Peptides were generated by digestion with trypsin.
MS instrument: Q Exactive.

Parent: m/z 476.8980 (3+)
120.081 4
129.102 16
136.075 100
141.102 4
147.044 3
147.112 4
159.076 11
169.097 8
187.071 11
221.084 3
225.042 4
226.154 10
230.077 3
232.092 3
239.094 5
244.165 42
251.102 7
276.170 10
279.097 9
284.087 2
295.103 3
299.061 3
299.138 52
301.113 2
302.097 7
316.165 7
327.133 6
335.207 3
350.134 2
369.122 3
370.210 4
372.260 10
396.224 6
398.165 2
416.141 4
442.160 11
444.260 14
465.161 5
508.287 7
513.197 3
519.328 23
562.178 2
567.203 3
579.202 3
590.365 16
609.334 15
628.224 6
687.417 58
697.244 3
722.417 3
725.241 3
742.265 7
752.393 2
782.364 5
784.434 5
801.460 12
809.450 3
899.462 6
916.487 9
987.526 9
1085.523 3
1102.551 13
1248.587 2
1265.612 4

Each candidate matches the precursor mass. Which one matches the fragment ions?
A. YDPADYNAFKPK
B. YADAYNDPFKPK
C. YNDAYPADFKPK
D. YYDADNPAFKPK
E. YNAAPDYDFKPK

Answer: D, YYDADNPAFKPK. Totals of matched b and y ions: 7 for A, 6 for B, 5 for C, 16 for D and 5 for E.

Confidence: 99%
Explained peaks:
mz,ion
136.075,imm(Y)
687.417,y6
299.138,a2
244.165,y2
519.328,y4
590.365,y5
129.102,y1-18
444.260,int. PAFK
1102.551,y10
801.460,y7
187.071,int. DA
159.076,int. DA-28
442.160,b3
372.260,y3
276.170,int. FK
226.154,y2-18
987.526,y9
279.097,int. YD
916.487,y8
169.097,int. PA
316.165,int. PAF
742.265,b6
302.097,int. DAD
251.102,int. YD-28
327.133,b2
628.224,b5
899.462,y8-17
784.434,y7-17
465.161,int. YDAD
120.081,imm(F)
416.141,int. DADN
1265.612,y11
147.112,y1
141.102,int. PA-28
725.241,b6-17
230.077,int. DN
1085.523,y10-17
513.197,b4
350.134,int. YDA
1248.587,y11-17
398.165,int. ADNP
301.113,int. ADN
Probable second peptide in the scan: SGSLTYAVR (2+, m/z 477.26): b3 232.092, y4 508.287, y5 609.334, y6 722.417, y7 809.450